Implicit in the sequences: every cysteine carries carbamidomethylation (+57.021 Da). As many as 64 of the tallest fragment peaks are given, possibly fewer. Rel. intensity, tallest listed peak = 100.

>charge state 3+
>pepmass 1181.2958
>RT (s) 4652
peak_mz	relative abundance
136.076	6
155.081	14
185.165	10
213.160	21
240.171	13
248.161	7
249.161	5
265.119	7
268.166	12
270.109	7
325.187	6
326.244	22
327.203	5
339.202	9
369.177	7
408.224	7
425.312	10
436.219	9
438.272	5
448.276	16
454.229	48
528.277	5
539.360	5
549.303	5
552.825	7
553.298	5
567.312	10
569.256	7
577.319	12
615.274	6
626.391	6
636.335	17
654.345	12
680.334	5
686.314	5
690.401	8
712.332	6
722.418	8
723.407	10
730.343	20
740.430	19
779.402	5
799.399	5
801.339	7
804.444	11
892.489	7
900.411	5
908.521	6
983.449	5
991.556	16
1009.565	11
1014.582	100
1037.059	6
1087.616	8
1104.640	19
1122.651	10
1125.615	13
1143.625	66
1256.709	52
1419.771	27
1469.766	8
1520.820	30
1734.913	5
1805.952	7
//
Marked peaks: {"248.161": "y2 +TK", "448.276": "y4 +SL", "577.319": "y5 +E", "690.401": "y6 +L", "804.444": "y7 +N", "1014.582": "y9 +PL", "1143.625": "y10 +E", "1256.709": "y11 +I", "1419.771": "y12 +Y", "1520.820": "y13 +T", "1734.913": "y15 +DV", "1805.952": "y16 +A", "1037.059": "y19++ +PGI", "213.160": "b2 +IV", "326.244": "b3 +L", "425.312": "b4 +V", "539.360": "b5 +N", "626.391": "b6 +S", "740.430": "b7 +N", "908.521": "b9 +PA", "1009.565": "b10 +T", "1122.651": "b11 +I", "1469.766": "b14 +MTD", "1125.615": "y10-H2O", "722.418": "b7-H2O", "723.407": "b7-NH3", "991.556": "b10-H2O", "1104.640": "b11-H2O", "185.165": "a2", "155.081": "internal PG", "265.119": "internal TY", "268.166": "internal PGI", "270.109": "internal DPG", "325.187": "internal PLN", "327.203": "internal LVN", "339.202": "internal PGIA", "438.272": "internal PLNL", "454.229": "internal EPLN", "553.298": "internal PGIADV", "567.312": "internal PLNLE", "654.345": "internal PLNLES", "136.076": "Imm-Y"}
Assignment: IVLVNSNPATIMTDPGIADVTYIEPLNLESLTK (confident, 99%)
Modified residues: none
Calculated monoisotopic mass: 3540.8637 Da
Backbone bonds with an ion: 22 of 32
Protein match: Carbamoyl-phosphate synthase large subunit (carB, A0A857DFD0)
Protein positions: 44-76
Neutral mass: 3540.866 Da
Residues the ladder does not order: I1-V2, P8-A9, M12-D14, P15-I17, D19-V20, P25-L26, S30-L31, T32-K33

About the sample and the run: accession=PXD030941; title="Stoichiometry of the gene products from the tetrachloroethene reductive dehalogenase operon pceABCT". Taxonomy: Dehalobacter restrictus. Enzymatic digestion was performed using trypsin. The peptide ions were fragmented by HCD; the mass spectrometer was Orbitrap Exploris 480.